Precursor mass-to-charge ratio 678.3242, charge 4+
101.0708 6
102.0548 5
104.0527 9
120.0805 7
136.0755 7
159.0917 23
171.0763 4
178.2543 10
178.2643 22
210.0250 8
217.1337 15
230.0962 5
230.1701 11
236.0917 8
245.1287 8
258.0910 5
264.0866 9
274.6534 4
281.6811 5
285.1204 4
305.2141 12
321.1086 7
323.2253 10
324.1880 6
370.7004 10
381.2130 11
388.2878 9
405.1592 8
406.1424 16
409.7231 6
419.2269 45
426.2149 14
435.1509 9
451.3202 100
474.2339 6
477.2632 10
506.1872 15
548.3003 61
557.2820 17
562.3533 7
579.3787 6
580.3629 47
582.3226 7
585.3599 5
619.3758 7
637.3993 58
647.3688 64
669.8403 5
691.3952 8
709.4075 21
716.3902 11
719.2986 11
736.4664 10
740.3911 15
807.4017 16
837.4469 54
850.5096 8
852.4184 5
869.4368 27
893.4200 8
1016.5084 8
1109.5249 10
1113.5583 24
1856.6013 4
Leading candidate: (tmtpro)-GDAVC(cam)TGSGWSSQPFC(cam)EEK(tmtpro)
Certainty: confident
Mods: a TMTpro tag on the N-terminus, carbamidomethylation on C5, carbamidomethylation on C16 and a TMTpro tag on K19
Elemental formula: C103[13C]14H178N26[15N]4O39S2
Monoisotopic mass: 2709.2660 Da
Explained intensity: 55%
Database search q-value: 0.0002
Protein match: Complement factor H (Cfh, P06909)
Protein's organism: Mus musculus
Neutral mass: 2709.268 Da
Stretches of unproven order: G1-D2, T6-G9, W10-Q13
Interpreted peaks:
  451.32 y1
  647.37 b4
  548.30 b3
  580.36 y2
  869.44 y4
  1113.56 y6
  159.09 imm W
  709.41 y3
  557.28 y6++
  807.40 b5
  406.14 int C(cam)TGS
  217.13 int PF-CO
  426.21 y4-H2O++
  305.21 intact tag
  1109.52 b9
  477.26 b2
  245.13 int PF
  1016.51 y5
  405.16 int PFC(cam)
  691.40 y3-H2O
  619.38 a4
  562.35 y2-H2O
  120.08 imm F
  101.07 imm Q
  281.68 y2-H2O++
  102.05 imm E

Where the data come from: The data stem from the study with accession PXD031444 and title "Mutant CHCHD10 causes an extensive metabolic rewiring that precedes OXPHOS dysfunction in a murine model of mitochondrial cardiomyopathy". Sample source (organism): Mus musculus. Protease: trypsin. Fragment spectra were generated by HCD and measured on Orbitrap Fusion Lumos.